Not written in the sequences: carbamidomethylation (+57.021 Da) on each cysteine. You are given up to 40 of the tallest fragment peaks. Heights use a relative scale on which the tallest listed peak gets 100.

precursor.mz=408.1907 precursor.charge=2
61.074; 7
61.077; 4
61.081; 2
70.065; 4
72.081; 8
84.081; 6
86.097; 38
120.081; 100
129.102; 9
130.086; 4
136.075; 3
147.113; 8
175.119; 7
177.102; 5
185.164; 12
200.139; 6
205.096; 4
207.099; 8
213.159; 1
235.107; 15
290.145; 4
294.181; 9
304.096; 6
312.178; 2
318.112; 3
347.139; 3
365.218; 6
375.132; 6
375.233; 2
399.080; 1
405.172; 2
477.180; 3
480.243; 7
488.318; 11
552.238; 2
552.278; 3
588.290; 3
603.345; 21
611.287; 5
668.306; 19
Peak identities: y1 (147.113); y2 (294.181); y3 (365.218); y4 (480.243); y5 (611.287); y6 (668.306); b2 (205.096); y1-H2O (129.102); y1-NH3 (130.086); a2 (177.102); int GMD (304.096); int MDA (318.112); int GMDA (375.132); imm(K-NH3) (84.081); imm(F) (120.081)
Potential peptides:
1) FGMDAFK, secure
Theoretical neutral mass: 814.3684 Da
Error: -1.9 ppm
Intensity explained: 53%
Cleavages seen: 6 of 6
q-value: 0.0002
Neutral mass: 814.367 Da
Order not fixed by the main ion series: none

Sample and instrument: Sample from Schistosoma mansoni. Recorded for this sample: material: esophageal fragment of adult worm; time: adult, 45 days after mouse infection. The protease used was trypsin. The mass spectrometer was Q Exactive HF.